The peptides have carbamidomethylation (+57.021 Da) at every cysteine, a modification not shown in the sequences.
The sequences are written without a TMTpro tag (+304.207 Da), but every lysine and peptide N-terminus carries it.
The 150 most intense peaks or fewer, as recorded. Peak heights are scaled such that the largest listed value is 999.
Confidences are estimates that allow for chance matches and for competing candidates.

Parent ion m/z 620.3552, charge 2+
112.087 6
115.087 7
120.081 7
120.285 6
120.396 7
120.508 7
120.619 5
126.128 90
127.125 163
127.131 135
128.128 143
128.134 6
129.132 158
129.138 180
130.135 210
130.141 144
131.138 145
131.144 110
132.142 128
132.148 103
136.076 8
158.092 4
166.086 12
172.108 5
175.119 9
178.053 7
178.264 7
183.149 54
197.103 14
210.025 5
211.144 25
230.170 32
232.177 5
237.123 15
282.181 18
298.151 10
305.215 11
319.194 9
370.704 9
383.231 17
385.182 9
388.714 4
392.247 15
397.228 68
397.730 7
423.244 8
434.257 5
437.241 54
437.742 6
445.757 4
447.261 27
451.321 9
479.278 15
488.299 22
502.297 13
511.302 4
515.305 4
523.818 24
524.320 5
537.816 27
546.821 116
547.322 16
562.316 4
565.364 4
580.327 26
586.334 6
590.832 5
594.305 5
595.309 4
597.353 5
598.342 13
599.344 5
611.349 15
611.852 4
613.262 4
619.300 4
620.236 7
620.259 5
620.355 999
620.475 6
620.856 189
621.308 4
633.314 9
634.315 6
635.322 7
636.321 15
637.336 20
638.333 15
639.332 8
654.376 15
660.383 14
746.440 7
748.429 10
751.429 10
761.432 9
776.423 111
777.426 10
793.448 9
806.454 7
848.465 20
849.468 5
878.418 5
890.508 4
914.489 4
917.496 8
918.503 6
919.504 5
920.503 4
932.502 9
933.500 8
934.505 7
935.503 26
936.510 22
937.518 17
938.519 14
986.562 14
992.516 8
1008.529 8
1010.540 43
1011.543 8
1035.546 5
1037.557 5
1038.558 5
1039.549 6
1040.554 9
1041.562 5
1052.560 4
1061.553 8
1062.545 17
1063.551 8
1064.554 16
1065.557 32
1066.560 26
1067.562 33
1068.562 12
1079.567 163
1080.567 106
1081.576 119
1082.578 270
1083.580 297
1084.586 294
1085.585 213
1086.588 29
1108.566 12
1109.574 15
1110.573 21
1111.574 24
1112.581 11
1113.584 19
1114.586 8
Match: SSTGRPIAF [confident, 99%]
Molecular formula: C49[13C]7H91N13[15N]2O16
Error: +1.2 ppm
Share of listed intensity explained: 57%
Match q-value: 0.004
Source protein: SRA stem-loop-interacting RNA-binding protein, mitochondrial (Slirp, Q9D8T7)
Taxon: Mus musculus
Neutral mass: 1238.696 Da
Peptide ends: one end was not made by the enzyme
Assigned peaks: 166.086 = y(1), 237.123 = y(2), 447.261 = y(4), 660.383 = y(6), 761.432 = y(7), 848.465 = y(8), 392.247 = b(1), 479.278 = b(2), 580.327 = b(3), 793.448 = b(5), 397.228 = b(5)^2, 890.508 = b(6), 445.757 = b(6)^2, 502.297 = b(7)^2, 537.816 = b(8)^2, 586.334 = y(5)-17, 562.316 = b(3)-18, 776.423 = b(5)-17, 388.714 = b(5)-17^2, 437.241 = b(6)-17^2, 986.562 = b(7)-17, 611.349 = p-18^2, 620.355 = p^2, 282.181 = int(PIA), 112.087 = immonium R-17, 120.081 = immonium F, 305.215 = whole tag, 126.128 = reporter, 127.125 = reporter, 127.131 = reporter, 128.128 = reporter, 128.134 = reporter, 129.132 = reporter, 129.138 = reporter, 130.135 = reporter, 130.141 = reporter, 131.138 = reporter, 131.144 = reporter, 132.142 = reporter, 132.148 = reporter, 397.730 = b(5)^2 iso1, 437.742 = b(6)-17^2 iso1, 611.852 = p-18^2 iso1, 620.856 = p^2 iso1, 777.426 = b(5)-17 iso1, 849.468 = y(8) iso1

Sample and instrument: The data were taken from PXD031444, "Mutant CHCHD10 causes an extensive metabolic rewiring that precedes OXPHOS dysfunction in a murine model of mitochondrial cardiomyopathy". organism=Mus musculus. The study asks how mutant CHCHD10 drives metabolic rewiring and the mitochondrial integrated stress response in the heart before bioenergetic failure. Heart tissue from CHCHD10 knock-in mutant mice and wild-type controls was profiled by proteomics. Experimental condition: material: heart. The protease used was trypsin. Mass spectrometer: Orbitrap Fusion Lumos. Fragmentation method: HCD.